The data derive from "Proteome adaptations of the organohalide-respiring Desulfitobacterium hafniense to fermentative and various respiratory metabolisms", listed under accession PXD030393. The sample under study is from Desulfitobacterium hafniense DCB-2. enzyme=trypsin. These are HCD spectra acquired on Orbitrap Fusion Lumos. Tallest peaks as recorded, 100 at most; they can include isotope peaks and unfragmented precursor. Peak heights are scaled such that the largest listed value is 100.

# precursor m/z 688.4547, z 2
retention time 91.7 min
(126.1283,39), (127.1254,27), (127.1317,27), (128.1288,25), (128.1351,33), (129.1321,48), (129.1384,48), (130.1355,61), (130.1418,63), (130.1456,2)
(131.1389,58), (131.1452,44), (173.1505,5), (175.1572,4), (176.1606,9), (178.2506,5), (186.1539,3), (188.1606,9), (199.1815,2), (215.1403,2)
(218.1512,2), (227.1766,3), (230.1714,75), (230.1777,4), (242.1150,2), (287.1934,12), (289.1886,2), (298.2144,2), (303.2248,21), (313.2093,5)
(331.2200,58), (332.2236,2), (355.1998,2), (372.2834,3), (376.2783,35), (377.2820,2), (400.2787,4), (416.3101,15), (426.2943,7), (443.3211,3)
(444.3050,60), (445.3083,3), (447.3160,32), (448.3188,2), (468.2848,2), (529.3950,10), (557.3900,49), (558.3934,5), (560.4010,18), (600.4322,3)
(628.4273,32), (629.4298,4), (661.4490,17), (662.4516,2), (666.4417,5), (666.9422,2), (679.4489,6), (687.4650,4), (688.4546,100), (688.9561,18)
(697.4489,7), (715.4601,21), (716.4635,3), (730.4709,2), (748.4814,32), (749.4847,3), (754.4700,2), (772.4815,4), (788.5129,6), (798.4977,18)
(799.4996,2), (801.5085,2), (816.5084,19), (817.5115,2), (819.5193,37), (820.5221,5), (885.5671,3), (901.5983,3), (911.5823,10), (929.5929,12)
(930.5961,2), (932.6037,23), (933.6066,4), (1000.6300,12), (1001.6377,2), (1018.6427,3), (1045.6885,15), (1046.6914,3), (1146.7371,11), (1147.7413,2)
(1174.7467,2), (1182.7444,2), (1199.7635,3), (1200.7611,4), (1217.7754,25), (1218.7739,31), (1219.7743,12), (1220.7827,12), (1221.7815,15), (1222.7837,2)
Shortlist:
  [TMT6plex]-TLLASTLAK[TMT6plex] (confident)
Elemental formula: C57[13C]8H116N12[15N]2O17 | Theoretical neutral mass: 1374.8852 Da | Precursor error: +7.0 ppm | Cleavages seen: 8 of 8 | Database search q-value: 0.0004 | From protein: ATP-dependent Clp protease ATP-binding subunit ClpX (clpX, B8FVI0) | Precursor neutral mass: 1374.895 Da
Ions assigned: 126.1283 is reporter ion, 127.1254 is reporter ion, 127.1317 is reporter ion, 128.1288 is reporter ion, 128.1351 is reporter ion, 129.1321 is reporter ion, 129.1384 is reporter ion, 130.1355 is reporter ion, 130.1418 is reporter ion, 130.1456 is reporter ion, 131.1389 is reporter ion, 131.1452 is reporter ion, 199.1815 is int(LL-CO), 215.1403 is int(TL), 227.1766 is int(LL), 230.1714 is cleaved tag, 298.2144 is int(LLA), 303.2248 is a(1), 331.2200 is b(1), 332.2236 is b(1)+i, 376.2783 is y(1), 377.2820 is y(1)+i, 416.3101 is a(2), 426.2943 is b(2)-H2O, 444.3050 is b(2), 445.3083 is b(2)+i, 447.3160 is y(2), 448.3188 is y(2)+i, 529.3950 is a(3), 557.3900 is b(3), 558.3934 is b(3)+i, 560.4010 is y(3), 600.4322 is a(4), 628.4273 is b(4), 629.4298 is b(4)+i, 661.4490 is y(4), 662.4516 is y(4)+i, 679.4489 is precursor-H2O(2+), 687.4650 is a(5), 688.4546 is precursor(2+), 688.9561 is precursor(2+)+i, 697.4489 is b(5)-H2O, 715.4601 is b(5), 716.4635 is b(5)+i, 730.4709 is y(5)-H2O, 748.4814 is y(5), 749.4847 is y(5)+i, 788.5129 is a(6), 798.4977 is b(6)-H2O, 799.4996 is b(6)-H2O+i, 801.5085 is y(6)-H2O, 816.5084 is b(6), 817.5115 is b(6)+i, 819.5193 is y(6), 820.5221 is y(6)+i, 901.5983 is a(7), 911.5823 is b(7)-H2O, 929.5929 is b(7), 930.5961 is b(7)+i, 932.6037 is y(7), 933.6066 is y(7)+i, 1000.6300 is b(8), 1001.6377 is b(8)+i, 1045.6885 is y(8), 1046.6914 is y(8)+i